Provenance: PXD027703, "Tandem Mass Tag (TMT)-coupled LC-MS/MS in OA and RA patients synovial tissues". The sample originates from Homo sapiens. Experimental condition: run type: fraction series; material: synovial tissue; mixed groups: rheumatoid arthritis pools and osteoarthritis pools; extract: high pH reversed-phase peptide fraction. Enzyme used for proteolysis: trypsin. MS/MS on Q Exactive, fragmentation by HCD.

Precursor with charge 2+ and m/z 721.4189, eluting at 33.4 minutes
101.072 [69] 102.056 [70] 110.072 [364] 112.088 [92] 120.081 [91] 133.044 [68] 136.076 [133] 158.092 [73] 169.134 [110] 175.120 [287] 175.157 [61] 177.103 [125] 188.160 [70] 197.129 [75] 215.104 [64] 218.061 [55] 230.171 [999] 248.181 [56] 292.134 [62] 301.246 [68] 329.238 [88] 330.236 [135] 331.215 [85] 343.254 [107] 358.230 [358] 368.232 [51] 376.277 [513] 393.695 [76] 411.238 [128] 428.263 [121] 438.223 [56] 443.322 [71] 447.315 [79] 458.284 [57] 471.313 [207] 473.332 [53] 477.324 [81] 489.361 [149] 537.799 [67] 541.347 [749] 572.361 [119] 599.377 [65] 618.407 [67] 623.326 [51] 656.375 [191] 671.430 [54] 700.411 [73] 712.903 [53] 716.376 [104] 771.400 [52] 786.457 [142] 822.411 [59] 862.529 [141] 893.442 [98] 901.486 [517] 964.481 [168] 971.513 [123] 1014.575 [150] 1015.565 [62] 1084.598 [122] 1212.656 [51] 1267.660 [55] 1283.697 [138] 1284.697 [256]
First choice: (+229.16)-QIM(+15.99)EYK(+229.16)R (60%); another sequence or form (40%)
Fragment assignments:
ion	m/z
y1	175.120
y5	971.513
y6	1084.598
b1	358.230
b2	471.313
y1-17	158.092
b5-17	893.442
a1	330.236
a2	443.322
precursor-17(2+)	712.903
immonium Q	101.072
immonium E	102.056
immonium R-17	112.088
immonium Y	136.076
intact tag	230.171